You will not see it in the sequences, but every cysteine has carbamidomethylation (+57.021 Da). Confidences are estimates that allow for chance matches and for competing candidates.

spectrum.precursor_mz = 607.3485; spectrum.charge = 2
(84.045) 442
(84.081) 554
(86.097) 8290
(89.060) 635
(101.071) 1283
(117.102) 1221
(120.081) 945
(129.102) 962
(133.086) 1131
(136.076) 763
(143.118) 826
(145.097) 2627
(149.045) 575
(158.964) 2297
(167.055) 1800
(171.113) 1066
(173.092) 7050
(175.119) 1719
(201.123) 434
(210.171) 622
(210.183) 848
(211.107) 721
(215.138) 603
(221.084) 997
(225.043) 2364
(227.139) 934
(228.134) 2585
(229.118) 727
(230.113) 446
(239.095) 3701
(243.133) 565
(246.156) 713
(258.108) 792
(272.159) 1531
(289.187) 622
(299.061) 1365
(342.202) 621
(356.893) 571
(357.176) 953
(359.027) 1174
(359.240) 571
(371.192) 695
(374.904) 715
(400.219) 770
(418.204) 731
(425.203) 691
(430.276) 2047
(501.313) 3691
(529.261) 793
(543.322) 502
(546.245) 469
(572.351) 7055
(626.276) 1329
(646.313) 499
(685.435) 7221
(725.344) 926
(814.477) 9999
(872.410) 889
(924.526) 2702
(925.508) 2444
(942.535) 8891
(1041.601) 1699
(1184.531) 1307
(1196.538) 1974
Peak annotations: {"84.045": "E-18 immonium", "86.097": "L/I immonium", "101.071": "Q immonium", "143.118": "int. AV-28", "145.097": "a2", "171.113": "int. AV", "173.092": "b2", "175.119": "y1", "215.138": "int. EL-28", "228.134": "int. VQ", "230.113": "int. QE-28", "243.133": "int. EL", "246.156": "y2", "258.108": "int. QE", "272.159": "b3", "357.176": "int. VQE", "359.240": "y3", "371.192": "int. QEL", "400.219": "b4", "430.276": "y4", "501.313": "y5", "529.261": "b5", "572.351": "y6", "685.435": "y7", "814.477": "y8", "924.526": "y9-18", "925.508": "y9-17", "942.535": "y9", "1041.601": "y10"}
Candidate peptides:
  TAVQELAAAIAR	very high, 99%
Molecular formula: C52H92N16O17
Calculated mass: 1212.6826 Da
Error: -0.2 ppm
Organism: Candidatus Nitrosocaldus
Measured neutral mass: 1212.682 Da
Order not shown by the fragments: T1-A2

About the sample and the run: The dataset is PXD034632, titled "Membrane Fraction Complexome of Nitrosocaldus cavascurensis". The biological material was derived from Candidatus Nitrosocaldus cavascurensis. Experimental condition: material: cell membrane fraction; medium: freshwater medium with 1 mM ammonium chloride and 1 mM pyruvate; setting: bioreactor batch culture at 68 °C, pH 7.0; extract: n-dodecyl-beta-D-maltoside solubilized membrane proteins, blue-native PAGE gel bands. The sample was digested using trypsin. Instrument of acquisition: Q Exactive HF. Processing: isotope clusters collapsed and converted to charge 1; other peaks left as measured.